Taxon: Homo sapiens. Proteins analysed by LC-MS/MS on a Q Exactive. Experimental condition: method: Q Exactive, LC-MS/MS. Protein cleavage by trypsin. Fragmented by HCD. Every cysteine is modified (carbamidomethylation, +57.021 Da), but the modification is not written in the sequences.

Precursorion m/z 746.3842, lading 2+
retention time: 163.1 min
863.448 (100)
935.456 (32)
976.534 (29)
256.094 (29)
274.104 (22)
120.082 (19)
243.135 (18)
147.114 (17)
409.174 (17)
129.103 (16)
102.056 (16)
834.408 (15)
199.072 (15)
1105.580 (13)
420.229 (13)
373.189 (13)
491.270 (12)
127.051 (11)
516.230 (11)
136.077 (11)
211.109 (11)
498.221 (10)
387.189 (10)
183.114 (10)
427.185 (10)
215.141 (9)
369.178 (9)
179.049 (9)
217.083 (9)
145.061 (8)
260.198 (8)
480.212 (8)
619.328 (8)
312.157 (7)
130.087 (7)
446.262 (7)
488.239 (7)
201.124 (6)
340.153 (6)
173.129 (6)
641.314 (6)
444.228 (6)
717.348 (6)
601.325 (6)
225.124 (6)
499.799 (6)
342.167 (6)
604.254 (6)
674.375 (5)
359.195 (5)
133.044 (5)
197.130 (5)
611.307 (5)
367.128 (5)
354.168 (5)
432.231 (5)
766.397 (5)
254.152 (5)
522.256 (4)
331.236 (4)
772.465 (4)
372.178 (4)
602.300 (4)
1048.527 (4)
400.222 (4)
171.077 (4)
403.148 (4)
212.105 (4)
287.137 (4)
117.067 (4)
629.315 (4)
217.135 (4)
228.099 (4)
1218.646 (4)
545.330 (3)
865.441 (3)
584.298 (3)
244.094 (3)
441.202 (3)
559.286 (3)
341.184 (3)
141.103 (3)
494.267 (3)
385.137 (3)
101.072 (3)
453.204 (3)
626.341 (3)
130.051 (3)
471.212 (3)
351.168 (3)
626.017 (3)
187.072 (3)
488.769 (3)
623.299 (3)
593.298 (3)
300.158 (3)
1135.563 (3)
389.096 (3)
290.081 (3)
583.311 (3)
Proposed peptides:
  GSELQ(deam)LPFQACLK (99%)
Modifications: deamidation on Q5
Backbone bonds with an ion: 11 of 12
Species: Homo sapiens
Precursor neutral mass: 1490.754 Da
Residues the ladder does not order: G1-S2
Assignments: Q immonium = 101.072 | E immonium = 102.056 | a2 = 117.067 | F immonium = 120.082 | b2-H2O = 127.051 | y1-H2O = 129.103 | y1-NH3 = 130.087 | C(cam) immonium = 133.044 | b2 = 145.061 | y1 = 147.114 | internal SE-H2O = 199.072 | internal EL-CO = 215.141 | internal SE = 217.083 | internal EL-H2O = 225.124 | internal EL = 243.135 | b3-H2O = 256.094 | y2 = 260.198 | b3 = 274.104 | internal ELQ(deam)-H2O = 354.168 | a4 = 359.195 | b4-H2O = 369.178 | internal ELQ(deam) = 372.178 | internal PFQ = 373.189 | b4 = 387.189 | y3 = 420.229 | y7(2+) = 432.231 | internal PFQA = 444.228 | a5 = 488.239 | y8(2+) = 488.769 | y4 = 491.270 | b5-H2O = 498.221 | b5 = 516.230 | y10-NH3(2+) = 601.325 | y5-NH3 = 602.300 | internal PFQAC = 604.254 | b6-H2O = 611.307 | y5 = 619.328 | b6 = 629.315 | y6 = 766.397 | y7 = 863.448 | y8 = 976.534 | y9 = 1105.580 | y10 = 1218.646